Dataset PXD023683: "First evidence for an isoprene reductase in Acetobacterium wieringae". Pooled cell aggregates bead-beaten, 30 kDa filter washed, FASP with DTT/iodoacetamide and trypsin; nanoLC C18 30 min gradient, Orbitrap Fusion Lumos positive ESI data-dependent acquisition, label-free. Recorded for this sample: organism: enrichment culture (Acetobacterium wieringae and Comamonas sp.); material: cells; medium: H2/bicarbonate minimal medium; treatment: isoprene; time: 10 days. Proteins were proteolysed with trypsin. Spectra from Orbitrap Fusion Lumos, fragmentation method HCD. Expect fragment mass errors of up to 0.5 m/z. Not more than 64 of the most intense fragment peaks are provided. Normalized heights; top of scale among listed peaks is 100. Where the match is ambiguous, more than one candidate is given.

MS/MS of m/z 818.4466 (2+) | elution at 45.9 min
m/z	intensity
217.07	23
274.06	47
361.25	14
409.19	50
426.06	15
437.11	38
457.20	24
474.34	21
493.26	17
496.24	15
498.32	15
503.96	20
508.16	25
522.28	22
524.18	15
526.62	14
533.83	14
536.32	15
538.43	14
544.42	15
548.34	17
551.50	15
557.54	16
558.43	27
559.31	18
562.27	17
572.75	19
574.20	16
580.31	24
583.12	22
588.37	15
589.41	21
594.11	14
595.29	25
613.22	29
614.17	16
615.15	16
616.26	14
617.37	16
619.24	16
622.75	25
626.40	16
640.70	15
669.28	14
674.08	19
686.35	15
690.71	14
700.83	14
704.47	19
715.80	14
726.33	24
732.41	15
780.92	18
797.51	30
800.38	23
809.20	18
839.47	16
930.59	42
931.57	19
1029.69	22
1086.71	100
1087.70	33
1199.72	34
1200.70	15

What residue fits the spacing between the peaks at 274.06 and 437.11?
A difference of 163.05 is observed; it matches tyrosine (Y), residue mass 163.06.

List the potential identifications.
- SEGYIGVLIDDIITK [99%]

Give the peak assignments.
[(361.25, "y3 +ITK"), (474.34, "y4 +I"), (589.41, "y5 +D"), (704.47, "y6 +D"), (930.59, "y8 +LI"), (1029.69, "y9 +V"), (1086.71, "y10 +G"), (1199.72, "y11 +I"), (217.07, "b2 +SE"), (274.06, "b3 +G"), (437.11, "b4 +Y"), (686.35, "y6-H2O"), (522.28, "a5"), (409.19, "y7^2 or a4"), (931.57, "y8 iso1"), (1087.70, "y10 iso1"), (1200.70, "y11 iso1")]

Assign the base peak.
The peak at m/z 1086.71 is the ion y10, which here means the last 10 residues (GVLIDDIITK), charge 1+.